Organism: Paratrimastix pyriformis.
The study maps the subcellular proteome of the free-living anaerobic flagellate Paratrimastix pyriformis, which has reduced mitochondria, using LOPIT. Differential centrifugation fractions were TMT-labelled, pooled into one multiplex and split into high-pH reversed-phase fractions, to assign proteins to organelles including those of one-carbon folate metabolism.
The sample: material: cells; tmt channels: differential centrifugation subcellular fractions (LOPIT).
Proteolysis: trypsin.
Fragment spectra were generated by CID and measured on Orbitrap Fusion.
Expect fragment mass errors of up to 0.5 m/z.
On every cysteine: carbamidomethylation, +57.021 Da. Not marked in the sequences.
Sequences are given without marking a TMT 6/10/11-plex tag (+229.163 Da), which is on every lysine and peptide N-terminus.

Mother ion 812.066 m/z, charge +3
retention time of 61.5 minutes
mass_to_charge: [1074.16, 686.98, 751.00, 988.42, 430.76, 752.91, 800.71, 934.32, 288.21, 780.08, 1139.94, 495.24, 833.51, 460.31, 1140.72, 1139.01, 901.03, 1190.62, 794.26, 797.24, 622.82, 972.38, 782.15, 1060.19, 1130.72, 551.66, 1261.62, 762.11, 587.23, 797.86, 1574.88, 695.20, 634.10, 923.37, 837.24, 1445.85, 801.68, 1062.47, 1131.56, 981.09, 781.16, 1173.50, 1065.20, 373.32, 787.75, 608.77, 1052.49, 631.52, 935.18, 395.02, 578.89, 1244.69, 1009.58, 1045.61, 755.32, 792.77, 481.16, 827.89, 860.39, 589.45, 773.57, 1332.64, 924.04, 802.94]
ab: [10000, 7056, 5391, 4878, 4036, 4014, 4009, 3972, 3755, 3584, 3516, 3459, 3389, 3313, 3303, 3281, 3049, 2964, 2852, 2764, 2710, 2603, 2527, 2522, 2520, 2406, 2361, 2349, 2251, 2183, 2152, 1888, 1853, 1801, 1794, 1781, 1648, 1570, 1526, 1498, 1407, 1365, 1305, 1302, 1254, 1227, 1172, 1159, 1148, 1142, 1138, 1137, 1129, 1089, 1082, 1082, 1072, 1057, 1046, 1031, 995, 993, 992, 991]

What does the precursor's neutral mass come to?
2433.176 Da. Working: subtract the proton mass 1.00728 from the m/z, then multiply by 3.

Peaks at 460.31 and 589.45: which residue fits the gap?
The gap amounts to 129.14; the matching residue is glutamate (E) at residue mass 129.04.

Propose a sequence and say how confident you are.
TEERDELAAQQTAQCGELR
Certainty: 99%
Close rivals: none found

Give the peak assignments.
288.21 y2, 833.51 y7, 934.32 y8, 1062.47 y9, 1190.62 y10, 1261.62 y11, 631.52 y11²⁺, 1332.64 y12, 1445.85 y13, 1574.88 y14, 923.37 y16²⁺, 988.42 y17²⁺, 1052.49 y18²⁺, 460.31 b2, 589.45 b3, 373.32 b4²⁺, 860.39 b5, 430.76 b5²⁺, 495.24 b6²⁺, 1244.69 b9, 686.98 b10²⁺, 751.00 b11²⁺, 837.24 b13²⁺, 901.03 b14²⁺, 981.09 b15²⁺, 1009.58 b16²⁺, 1074.16 b17²⁺, 1130.72 b18²⁺, 1065.20 b17-H2O²⁺, 1173.50 b8 or y10-NH3, 935.18 y8 M+1